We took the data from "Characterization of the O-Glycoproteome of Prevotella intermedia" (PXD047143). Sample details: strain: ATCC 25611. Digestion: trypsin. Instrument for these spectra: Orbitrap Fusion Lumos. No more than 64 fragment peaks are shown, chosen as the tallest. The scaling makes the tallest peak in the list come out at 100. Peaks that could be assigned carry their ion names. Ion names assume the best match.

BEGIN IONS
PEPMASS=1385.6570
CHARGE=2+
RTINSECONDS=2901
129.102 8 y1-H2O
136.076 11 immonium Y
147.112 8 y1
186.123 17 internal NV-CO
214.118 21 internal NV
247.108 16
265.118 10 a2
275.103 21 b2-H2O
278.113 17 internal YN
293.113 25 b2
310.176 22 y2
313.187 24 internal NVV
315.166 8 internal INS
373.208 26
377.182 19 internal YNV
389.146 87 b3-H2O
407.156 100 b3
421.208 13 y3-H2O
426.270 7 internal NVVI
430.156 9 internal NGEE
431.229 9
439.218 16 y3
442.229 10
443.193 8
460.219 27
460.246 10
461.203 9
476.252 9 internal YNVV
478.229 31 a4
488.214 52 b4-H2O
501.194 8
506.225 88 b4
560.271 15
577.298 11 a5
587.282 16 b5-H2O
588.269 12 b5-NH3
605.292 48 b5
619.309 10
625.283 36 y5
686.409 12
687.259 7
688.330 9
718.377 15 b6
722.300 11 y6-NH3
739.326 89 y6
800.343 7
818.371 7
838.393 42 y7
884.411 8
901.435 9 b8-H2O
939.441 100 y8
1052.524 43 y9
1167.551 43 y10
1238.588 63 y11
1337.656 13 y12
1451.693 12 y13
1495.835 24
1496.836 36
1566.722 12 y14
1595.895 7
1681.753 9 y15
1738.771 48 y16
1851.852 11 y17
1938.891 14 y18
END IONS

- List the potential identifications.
  EYNVVINSIGDDNVADITVNGEEYK (prob. 99%)